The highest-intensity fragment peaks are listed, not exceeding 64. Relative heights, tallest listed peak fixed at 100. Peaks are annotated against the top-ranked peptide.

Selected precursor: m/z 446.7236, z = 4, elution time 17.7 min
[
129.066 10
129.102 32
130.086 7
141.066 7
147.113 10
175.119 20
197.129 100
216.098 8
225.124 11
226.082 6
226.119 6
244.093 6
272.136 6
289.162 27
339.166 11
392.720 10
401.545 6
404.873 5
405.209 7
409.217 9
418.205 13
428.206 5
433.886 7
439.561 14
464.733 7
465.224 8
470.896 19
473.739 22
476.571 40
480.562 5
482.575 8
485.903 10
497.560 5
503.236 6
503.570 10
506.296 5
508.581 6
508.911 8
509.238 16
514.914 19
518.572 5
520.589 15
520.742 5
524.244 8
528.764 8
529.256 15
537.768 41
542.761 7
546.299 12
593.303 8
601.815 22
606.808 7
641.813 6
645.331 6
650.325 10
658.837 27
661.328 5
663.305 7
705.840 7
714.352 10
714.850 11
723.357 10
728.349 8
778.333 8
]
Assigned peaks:
* 197.13 = a2
* 537.77 = y8^2
* 289.16 = y2
* 658.84 = y10^2
* 601.82 = y9^2
* 473.74 = y7^2
* 175.12 = y1
* 520.59 = y12^3
* 529.26 = y8-17^2
* 439.56 = y10^3
* 418.21 = y3
* 546.30 = y4
* 714.85 = y11-17^2
* 339.17 = b3
* 225.12 = b2
* 723.36 = y11^2
* 650.33 = y10-17^2
* 714.35 = y11-18^2
* 409.22 = y6^2
* 528.76 = y8-18^2
* 216.10 = int. NE-28
* 482.58 = y11^3
* 465.22 = y7-17^2
* 593.30 = y9-17^2
* 464.73 = y7-18^2
* 226.08 = int. NE-18
* 401.55 = y9^3
* 244.09 = int. NE
* 272.14 = y2-17
* 661.33 = y5
Assignment: (pyro)-QLNENKQERDKENR
Conf.: near certain, 99%
PTMs: cyclisation to pyroglutamate on the N-terminus
Formula: C71H118N26O28
Explained intensity: 59%
Backbone bonds with an ion: 12 of 13
Protein match: Splicing factor U2AF 65 kDa subunit (U2AF2, P26368)
Location: 10-23
Precursor neutral mass: 1782.865 Da

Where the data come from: The sample was sourced from Homo sapiens. Conditions of this sample: clinical group: histologically normal; time: fetal; material: heart; extract: basic reversed-phase peptide fractionation; method: basic reversed-phase fractionation, LTQ Orbitrap Elite; fraction: 16. Proteins were proteolysed with trypsin. Which fragmentation method? HCD.